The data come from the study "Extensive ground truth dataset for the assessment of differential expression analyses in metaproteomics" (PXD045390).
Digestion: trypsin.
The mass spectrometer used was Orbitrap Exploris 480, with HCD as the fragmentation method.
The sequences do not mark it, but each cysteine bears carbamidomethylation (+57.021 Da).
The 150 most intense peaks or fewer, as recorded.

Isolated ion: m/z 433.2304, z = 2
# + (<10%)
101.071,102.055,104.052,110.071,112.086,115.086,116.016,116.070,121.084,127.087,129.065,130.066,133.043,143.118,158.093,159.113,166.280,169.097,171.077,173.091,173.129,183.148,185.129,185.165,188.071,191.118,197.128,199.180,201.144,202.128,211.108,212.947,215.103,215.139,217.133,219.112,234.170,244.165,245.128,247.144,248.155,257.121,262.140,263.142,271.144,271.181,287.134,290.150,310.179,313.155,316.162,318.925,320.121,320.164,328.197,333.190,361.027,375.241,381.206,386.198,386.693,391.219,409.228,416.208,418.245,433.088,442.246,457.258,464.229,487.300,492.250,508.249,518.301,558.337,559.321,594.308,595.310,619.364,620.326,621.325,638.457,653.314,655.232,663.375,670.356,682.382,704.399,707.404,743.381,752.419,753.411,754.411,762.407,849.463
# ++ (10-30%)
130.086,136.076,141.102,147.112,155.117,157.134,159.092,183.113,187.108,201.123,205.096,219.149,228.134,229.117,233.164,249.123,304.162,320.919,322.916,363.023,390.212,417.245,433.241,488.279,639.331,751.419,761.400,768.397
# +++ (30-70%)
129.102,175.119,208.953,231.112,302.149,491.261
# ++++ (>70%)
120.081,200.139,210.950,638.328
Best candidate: NLFTGWK
Est. probability: 0.99
Mods: none | Theoretical neutral mass: 864.4494 Da | Cleavages seen: 6 of 6 | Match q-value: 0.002 | Order not shown by the fragments: none
Peak annotations: y1 147.11 | y2 333.19 | y3 390.21 | y4 491.26 | y5 638.33 | y6 751.42 | b2 228.13 | y1-H2O 129.10 | y1-NH3 130.09 | y2-NH3 316.16 | b2-NH3 211.11 | a2 200.14 | imm. F 120.08 | imm. W 159.09 | imm. F isotope 121.08 | a2 isotope 201.14 | y3 isotope 391.22 | y5 isotope 639.33 | y6 isotope 752.42